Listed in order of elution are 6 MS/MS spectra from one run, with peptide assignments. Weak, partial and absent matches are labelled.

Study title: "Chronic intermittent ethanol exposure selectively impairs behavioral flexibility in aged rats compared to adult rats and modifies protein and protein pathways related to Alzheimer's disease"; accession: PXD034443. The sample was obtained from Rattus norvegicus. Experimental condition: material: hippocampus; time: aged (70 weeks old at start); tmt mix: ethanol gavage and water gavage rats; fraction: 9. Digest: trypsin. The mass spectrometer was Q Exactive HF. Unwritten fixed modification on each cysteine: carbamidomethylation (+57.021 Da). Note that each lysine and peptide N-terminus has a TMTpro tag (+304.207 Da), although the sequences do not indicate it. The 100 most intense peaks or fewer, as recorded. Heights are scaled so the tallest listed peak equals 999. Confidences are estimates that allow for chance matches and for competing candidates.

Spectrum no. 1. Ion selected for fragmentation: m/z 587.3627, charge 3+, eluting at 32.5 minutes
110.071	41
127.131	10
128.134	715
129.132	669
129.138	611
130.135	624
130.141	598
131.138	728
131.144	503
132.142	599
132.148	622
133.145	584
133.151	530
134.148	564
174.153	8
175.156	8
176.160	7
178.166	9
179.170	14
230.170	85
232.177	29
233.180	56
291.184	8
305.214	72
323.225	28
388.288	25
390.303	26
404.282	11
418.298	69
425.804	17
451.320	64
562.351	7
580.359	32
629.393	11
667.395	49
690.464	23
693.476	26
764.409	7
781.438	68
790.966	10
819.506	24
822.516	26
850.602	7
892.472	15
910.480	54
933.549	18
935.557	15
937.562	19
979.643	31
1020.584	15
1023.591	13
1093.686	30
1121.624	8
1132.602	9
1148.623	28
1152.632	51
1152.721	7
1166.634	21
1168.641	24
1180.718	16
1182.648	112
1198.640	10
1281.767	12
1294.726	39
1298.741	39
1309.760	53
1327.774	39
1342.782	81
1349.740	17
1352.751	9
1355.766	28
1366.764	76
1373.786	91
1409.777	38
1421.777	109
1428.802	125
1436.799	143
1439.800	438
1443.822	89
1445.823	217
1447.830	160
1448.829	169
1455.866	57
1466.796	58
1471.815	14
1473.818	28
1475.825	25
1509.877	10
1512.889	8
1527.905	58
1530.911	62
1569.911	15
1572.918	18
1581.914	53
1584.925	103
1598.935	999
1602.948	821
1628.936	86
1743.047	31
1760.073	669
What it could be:
1) LKENSEK	75%
2) IKENSEK	15%
Ions assigned for the leading candidate: 131.14 = tag reporter, 128.13 = tag reporter, 129.13 = tag reporter, 1760.07 = p, 130.14 = tag reporter, 132.15 = tag reporter, 129.14 = tag reporter, 132.14 = tag reporter, 130.14 = tag reporter, 133.15 = tag reporter, 134.15 = tag reporter, 133.15 = tag reporter, 131.14 = tag reporter, 1342.78 = y6, 305.21 = cleaved tag, 418.30 = b1, 781.44 = y4, 451.32 = y1, 910.48 = y5, 1309.76 = b6, 667.40 = y3, 580.36 = y2, 979.64 = b3, 1093.69 = b4, 390.30 = a1, 425.80 = b2^2+, 1180.72 = b5, 892.47 = y5-H2O, 1281.77 = a6, 127.13 = tag reporter, 1152.72 = a5, 764.41 = y4-NH3, 562.35 = y2-H2O, 850.60 = b2

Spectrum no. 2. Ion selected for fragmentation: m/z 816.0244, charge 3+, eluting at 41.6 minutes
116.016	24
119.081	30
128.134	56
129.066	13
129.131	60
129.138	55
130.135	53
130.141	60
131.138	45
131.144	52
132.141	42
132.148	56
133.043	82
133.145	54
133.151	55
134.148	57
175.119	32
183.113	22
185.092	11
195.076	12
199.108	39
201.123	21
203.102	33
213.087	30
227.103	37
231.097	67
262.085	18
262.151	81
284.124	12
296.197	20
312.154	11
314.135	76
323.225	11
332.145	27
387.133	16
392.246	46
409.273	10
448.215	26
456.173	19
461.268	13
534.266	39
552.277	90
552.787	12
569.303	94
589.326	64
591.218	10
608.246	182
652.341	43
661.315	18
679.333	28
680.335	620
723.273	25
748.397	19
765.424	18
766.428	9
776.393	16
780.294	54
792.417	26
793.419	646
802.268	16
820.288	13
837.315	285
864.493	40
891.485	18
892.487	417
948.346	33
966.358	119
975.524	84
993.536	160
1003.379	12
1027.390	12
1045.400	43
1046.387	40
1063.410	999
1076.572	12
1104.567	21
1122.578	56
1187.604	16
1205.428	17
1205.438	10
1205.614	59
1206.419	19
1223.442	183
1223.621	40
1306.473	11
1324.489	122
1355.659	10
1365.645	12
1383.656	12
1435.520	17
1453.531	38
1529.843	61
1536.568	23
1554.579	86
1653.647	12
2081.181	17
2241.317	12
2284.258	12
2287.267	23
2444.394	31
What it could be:
1) SCQLVTETCPEGGDCGESR	99%
PTMs: only the fixed ones
Elemental formula: C89[13C]7H157N27[15N]2O39S3
Intensity explained: 90%
Cleavages seen: 17 of 18
Ions assigned: 1063.41 = y10, 793.42 = b4, 680.34 = b3, 892.49 = b5, 837.32 = y8, 1223.44 = y11, 608.25 = y5, 993.54 = b6, 1324.49 = y12, 966.36 = y9, 552.28 = b2, 1554.58 = y14, 975.52 = b6-H2O, 133.04 = C(cam) immonium, 262.15 = y2, 314.14 = int(TET-H2O), 231.10 = int(TE), 129.13 = tag reporter, 130.14 = tag reporter, 1205.61 = b8-H2O, 134.15 = tag reporter, 132.15 = tag reporter, 128.13 = tag reporter, 1122.58 = b7, 133.15 = tag reporter, 129.14 = tag reporter, 780.29 = y7, 133.15 = tag reporter, 130.14 = tag reporter, 131.14 = tag reporter, 392.25 = b1, 131.14 = tag reporter, 652.34 = a3, 1045.40 = y10-H2O, 132.14 = tag reporter, 1223.62 = b8, 864.49 = a5, 1046.39 = y10-NH3, 199.11 = int(PE-CO), 534.27 = b2-H2O, 1453.53 = y13, 227.10 = int(PE), 203.10 = int(TE-CO), 948.35 = y9-H2O, 175.12 = y1, 213.09 = int(TE-H2O), 332.15 = int(TET), 448.22 = y4, 723.27 = y6, 1536.57 = y14-H2O, 183.11 = int(VT-H2O), 201.12 = int(VT), 1104.57 = b7-H2O, 1206.42 = y11-NH3, 456.17 = int(PEGGD), 262.09 = int(TC), 765.42 = a4, 1435.52 = y13-H2O, 1205.43 = y11-H2O, 387.13 = int(CPE), 776.39 = b4-NH3, 820.29 = y8-NH3, 1365.65 = b9-H2O, 1653.65 = y15, 1383.66 = b9, 284.12 = int(PEG), 1306.47 = y12-H2O, 591.22 = y5-NH3, 1355.66 = a9, 766.43 = a4 isotope

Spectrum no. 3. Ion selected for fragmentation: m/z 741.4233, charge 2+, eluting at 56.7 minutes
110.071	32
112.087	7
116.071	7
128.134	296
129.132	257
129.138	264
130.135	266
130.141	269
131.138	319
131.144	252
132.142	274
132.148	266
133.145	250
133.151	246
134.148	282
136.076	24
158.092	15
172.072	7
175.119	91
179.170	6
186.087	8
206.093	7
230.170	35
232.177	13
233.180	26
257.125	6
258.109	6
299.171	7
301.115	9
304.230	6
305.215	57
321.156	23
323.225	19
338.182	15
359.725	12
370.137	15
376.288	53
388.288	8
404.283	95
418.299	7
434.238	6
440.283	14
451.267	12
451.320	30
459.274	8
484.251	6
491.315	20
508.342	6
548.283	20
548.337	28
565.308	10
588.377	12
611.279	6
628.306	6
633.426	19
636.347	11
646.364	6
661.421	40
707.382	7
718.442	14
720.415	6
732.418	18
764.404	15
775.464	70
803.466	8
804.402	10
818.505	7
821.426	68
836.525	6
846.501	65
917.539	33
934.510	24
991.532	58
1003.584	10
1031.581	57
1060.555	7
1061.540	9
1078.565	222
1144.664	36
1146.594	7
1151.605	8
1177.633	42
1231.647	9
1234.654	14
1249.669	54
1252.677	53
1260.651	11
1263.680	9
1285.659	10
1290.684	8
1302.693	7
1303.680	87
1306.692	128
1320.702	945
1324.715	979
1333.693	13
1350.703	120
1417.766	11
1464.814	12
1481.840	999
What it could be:
1) VSGIGGAANLYR	99%
PTMs: only the fixed ones
Elemental formula: C59[13C]7H109N17[15N]2O19
Intensity explained: 66%
Cleavages seen: 11 of 11
Ions assigned: 1481.84 = p, 131.14 = tag reporter, 128.13 = tag reporter, 134.15 = tag reporter, 132.14 = tag reporter, 130.14 = tag reporter, 132.15 = tag reporter, 130.14 = tag reporter, 129.14 = tag reporter, 129.13 = tag reporter, 131.14 = tag reporter, 133.15 = tag reporter, 133.15 = tag reporter, 1078.57 = y11, 404.28 = b1, 175.12 = y1, 775.46 = b6, 821.43 = y8, 846.50 = b7, 991.53 = y10, 305.22 = cleaved tag, 1031.58 = b9, 376.29 = a1, 661.42 = b4, 1144.66 = b10, 917.54 = b8, 548.34 = b3, 136.08 = Y immonium, 934.51 = y9, 321.16 = y2-NH3, 491.32 = b2, 548.28 = y4-NH3, 633.43 = a4, 732.42 = p-H2O^2+, 764.40 = y7, 158.09 = y1-NH3, 338.18 = y2, 718.44 = b5, 451.27 = y3, 636.35 = y5, 804.40 = y8-NH3, 1003.58 = a9, 565.31 = y4, 1061.54 = y11-NH3, 186.09 = int(GGA), 707.38 = y6, 299.17 = int(ANL), 112.09 = R-NH3 immonium, 818.51 = a7, 1060.56 = y11-H2O, 434.24 = y3-NH3, 257.13 = int(AAN)

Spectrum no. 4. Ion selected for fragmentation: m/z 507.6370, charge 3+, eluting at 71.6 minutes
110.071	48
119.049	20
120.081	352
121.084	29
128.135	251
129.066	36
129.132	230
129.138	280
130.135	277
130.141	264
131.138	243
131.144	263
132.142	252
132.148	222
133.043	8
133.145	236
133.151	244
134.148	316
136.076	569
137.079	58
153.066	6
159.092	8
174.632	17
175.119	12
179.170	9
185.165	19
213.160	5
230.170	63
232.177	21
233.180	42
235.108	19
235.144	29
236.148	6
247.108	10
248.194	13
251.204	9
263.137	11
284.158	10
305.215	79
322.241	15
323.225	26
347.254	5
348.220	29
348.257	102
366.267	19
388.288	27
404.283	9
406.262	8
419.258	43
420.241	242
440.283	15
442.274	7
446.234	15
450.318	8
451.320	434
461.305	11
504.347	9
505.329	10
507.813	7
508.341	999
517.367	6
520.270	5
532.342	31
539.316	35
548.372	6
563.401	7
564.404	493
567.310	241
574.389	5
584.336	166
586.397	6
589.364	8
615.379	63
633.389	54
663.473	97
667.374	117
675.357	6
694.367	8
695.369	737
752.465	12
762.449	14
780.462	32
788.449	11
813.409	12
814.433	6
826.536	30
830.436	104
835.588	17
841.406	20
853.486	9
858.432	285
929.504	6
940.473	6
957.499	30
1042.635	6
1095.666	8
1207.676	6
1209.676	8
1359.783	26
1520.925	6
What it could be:
1) DFQYVLK	99%
PTMs: only the fixed ones
Elemental formula: C60[13C]14H115N11[15N]4O18
Intensity explained: 76%
Cleavages seen: 6 of 6
Ions assigned: 695.37 = b3, 136.08 = Y immonium, 564.40 = y2, 451.32 = y1, 120.08 = F immonium, 134.15 = tag reporter, 858.43 = b4, 129.14 = tag reporter, 130.14 = tag reporter, 130.14 = tag reporter, 131.14 = tag reporter, 132.14 = tag reporter, 128.14 = tag reporter, 133.15 = tag reporter, 131.14 = tag reporter, 420.24 = b1, 567.31 = b2, 133.15 = tag reporter, 129.13 = tag reporter, 132.15 = tag reporter, 667.37 = a3, 830.44 = a4, 663.47 = y3, 305.22 = cleaved tag, 137.08 = Y immonium isotope, 539.32 = a2, 957.50 = b5, 826.54 = y4, 235.14 = int(YV-CO), 121.08 = F immonium isotope, 841.41 = b4-NH3, 185.17 = int(VL-CO), 263.14 = int(YV), 929.50 = a5, 940.47 = b5-NH3, 236.15 = int(YV-CO) isotope, 213.16 = int(VL)

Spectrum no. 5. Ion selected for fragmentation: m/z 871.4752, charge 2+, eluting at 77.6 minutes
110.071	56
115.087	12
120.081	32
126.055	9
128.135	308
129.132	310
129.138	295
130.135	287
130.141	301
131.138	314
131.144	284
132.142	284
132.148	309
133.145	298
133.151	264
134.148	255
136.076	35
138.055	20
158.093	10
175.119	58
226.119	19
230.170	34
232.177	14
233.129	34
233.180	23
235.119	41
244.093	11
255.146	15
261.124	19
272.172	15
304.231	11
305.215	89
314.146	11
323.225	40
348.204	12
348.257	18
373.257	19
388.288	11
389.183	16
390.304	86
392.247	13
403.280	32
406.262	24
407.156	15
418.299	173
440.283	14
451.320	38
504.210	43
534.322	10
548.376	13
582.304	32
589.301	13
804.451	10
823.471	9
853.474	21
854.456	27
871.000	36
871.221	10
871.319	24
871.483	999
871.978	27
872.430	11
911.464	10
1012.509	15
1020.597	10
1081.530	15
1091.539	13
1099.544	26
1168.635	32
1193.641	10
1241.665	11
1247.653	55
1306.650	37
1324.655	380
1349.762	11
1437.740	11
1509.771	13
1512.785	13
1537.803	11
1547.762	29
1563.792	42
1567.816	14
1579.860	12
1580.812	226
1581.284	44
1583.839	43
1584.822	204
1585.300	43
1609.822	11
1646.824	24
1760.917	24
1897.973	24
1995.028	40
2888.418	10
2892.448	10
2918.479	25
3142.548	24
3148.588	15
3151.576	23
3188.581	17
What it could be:
1) IPQSTLSEFYPR	99%
PTMs: only the fixed ones
Elemental formula: C74[13C]7H125N17[15N]2O23
Intensity explained: 75%
Cleavages seen: 7 of 11
Ions assigned: 871.48 = p^2+, 1324.66 = y11, 131.14 = tag reporter, 129.13 = tag reporter, 132.15 = tag reporter, 128.14 = tag reporter, 130.14 = tag reporter, 133.15 = tag reporter, 129.14 = tag reporter, 130.14 = tag reporter, 131.14 = tag reporter, 132.14 = tag reporter, 133.15 = tag reporter, 134.15 = tag reporter, 418.30 = b1, 305.22 = cleaved tag, 390.30 = a1, 175.12 = y1, 1306.65 = y11-H2O, 136.08 = Y immonium, 120.08 = F immonium, 582.30 = y4, 871.98 = p^2+ isotope, 1099.54 = y9, 255.15 = y2-NH3, 1012.51 = y8, 272.17 = y2, 1081.53 = y9-H2O, 158.09 = y1-NH3, 911.46 = y7

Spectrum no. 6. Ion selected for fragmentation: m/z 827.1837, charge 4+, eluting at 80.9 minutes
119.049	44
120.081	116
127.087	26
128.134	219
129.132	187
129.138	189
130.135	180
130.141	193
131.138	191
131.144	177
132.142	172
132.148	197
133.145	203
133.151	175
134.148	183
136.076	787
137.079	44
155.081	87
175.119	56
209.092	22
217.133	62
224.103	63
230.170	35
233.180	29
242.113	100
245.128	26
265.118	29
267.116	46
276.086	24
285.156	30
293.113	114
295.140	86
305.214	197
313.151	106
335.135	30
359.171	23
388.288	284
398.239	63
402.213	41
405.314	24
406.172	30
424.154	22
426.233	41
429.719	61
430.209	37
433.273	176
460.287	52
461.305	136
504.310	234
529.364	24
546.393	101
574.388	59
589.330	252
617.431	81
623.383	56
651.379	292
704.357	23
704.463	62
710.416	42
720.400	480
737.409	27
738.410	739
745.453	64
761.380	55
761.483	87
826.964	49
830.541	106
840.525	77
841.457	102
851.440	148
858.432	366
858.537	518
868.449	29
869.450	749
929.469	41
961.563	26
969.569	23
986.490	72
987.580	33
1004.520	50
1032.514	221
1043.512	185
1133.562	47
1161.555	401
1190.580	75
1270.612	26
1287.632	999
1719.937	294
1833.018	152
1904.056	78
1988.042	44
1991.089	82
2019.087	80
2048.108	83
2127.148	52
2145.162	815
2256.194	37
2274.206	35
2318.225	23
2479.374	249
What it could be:
1) QAFSMYEPGSALKPFGGAPGDELATR	99%
PTMs: only the fixed ones
Elemental formula: C136[13C]14H231N33[15N]4O44S
Intensity explained: 87%
Cleavages seen: 23 of 25
Ions assigned: 1287.63 = y13, 2145.16 = y19, 136.08 = Y immonium, 869.45 = b5, 738.41 = b4, 858.54 = int(PGSALK), 720.40 = b4-H2O, 1161.56 = b7, 858.43 = y8, 1719.94 = y14, 651.38 = b3, 589.33 = y5, 504.31 = b2, 1032.51 = b6, 128.13 = tag reporter, 133.15 = tag reporter, 132.15 = tag reporter, 305.21 = cleaved tag, 130.14 = tag reporter, 131.14 = tag reporter, 129.14 = tag reporter, 129.13 = tag reporter, 1043.51 = y11, 134.15 = tag reporter, 130.14 = tag reporter, 131.14 = tag reporter, 433.27 = b1, 133.15 = tag reporter, 132.14 = tag reporter, 1833.02 = y15, 851.44 = b5-H2O, 120.08 = F immonium, 293.11 = int(YE), 313.15 = int(PGSA), 841.46 = a5, 546.39 = int(LK), 242.11 = int(PGS), 155.08 = int(PG), 2048.11 = y18, 1991.09 = y17, 617.43 = int(ALK), 2019.09 = b13, 1904.06 = y16, 1190.58 = y12, 986.49 = y10, 224.10 = int(PGS-H2O), 704.46 = int(SALK), 217.13 = int(PF-CO), 429.72 = y8^2+, 623.38 = a3, 175.12 = y1, 761.38 = y7, 2127.15 = y19-H2O, 460.29 = y4, 1004.52 = a6, 1133.56 = a7, 137.08 = Y immonium isotope, 710.42 = a4, 929.47 = y9, 426.23 = int(PGSAL), 430.21 = int(PFGGA), 2256.19 = y20-H2O, 2274.21 = y20, 265.12 = int(YE-CO), 1270.61 = y13-NH3, 245.13 = int(PF), 127.09 = int(PG-CO), 704.36 = y6, 359.17 = int(PFGG), 424.15 = int(MYE)